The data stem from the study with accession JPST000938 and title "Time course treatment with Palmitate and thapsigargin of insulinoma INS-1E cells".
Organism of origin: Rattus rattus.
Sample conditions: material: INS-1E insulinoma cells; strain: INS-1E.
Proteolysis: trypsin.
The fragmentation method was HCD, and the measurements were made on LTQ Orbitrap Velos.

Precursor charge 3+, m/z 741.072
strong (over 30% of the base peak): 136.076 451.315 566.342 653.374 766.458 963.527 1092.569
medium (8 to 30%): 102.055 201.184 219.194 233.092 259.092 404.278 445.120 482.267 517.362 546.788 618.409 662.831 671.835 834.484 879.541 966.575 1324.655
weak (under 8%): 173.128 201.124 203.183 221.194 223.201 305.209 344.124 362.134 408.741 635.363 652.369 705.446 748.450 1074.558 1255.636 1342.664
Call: [iTRAQ8plex]-VLTSEEEYSLLSDK[iTRAQ8plex]
Match confidence: 99%
Not ruled out: n/a
Modified residues: an iTRAQ 8-plex tag on the N-terminus and an iTRAQ 8-plex tag on K14; Chemical formula: C84[13C]14H161N21[15N]2O34; Monoisotopic mass: 2220.1987 Da; Bond coverage: 13 of 13; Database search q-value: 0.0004; Observed mass: 2220.194 Da; Order taken from the database: none
Interpreted peaks:
102.055	imm. E
136.076	imm. Y
173.128	internal-SL-28
201.124	internal-SL
259.092	internal-EE
305.209	cleaved tag
404.278	b1
451.315	y1
517.362	b2
566.342	y2
618.409	b3
635.363	y3-18
653.374	y3
705.446	b4
748.450	y4-18
766.458	y4
834.484	b5
879.541	y5
963.527	b6
966.575	y6
1074.558	b7-18
1092.569	b7
1255.636	b8
1324.655	b9-18
1342.664	b9